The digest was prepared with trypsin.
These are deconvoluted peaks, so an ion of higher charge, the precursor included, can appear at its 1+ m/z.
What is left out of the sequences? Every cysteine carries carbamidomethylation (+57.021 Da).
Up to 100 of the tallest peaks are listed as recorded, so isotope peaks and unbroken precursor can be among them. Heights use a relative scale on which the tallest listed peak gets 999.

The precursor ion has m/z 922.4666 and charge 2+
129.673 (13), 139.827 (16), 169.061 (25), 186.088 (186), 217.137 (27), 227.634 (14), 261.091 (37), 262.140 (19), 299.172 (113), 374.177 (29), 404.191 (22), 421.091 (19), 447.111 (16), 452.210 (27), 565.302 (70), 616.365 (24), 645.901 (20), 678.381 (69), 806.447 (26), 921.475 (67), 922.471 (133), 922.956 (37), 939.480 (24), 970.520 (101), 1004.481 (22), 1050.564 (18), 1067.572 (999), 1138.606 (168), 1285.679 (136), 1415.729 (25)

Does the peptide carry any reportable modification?
No, nothing to report.

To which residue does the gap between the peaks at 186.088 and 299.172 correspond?
That is a gap of 113.084, so it matches leucine or isoleucine (L/I) (residue mass 113.084).

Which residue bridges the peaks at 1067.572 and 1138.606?
The two peaks differ by 71.034; this matches alanine (A), residue mass 71.037.

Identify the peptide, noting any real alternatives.
GQLMEFAPPQELLQDK (prob. 0.99)

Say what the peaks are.
- 1067.572: y9+
- 186.088: b2+
- 1138.606: y10+
- 1285.679: y11+
- 922.471: precursor++
- 299.172: b3+
- 970.520: y8+
- 565.302: int PPQEL
- 678.381: int PPQELL
- 261.091: int ME
- 374.177: int LME
- 169.061: b2-NH3+
- 616.365: y5+
- 262.140: y2+

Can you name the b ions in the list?
b2 and b3.

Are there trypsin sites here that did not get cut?
No.

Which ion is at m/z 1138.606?
m/z 1138.606 is y10+: the last 10 residues (APPQELLQDK), charge 1+.

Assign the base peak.
The signal at m/z 1067.572 corresponds to y9+, namely the last 9 residues (PPQELLQDK), charge 1+.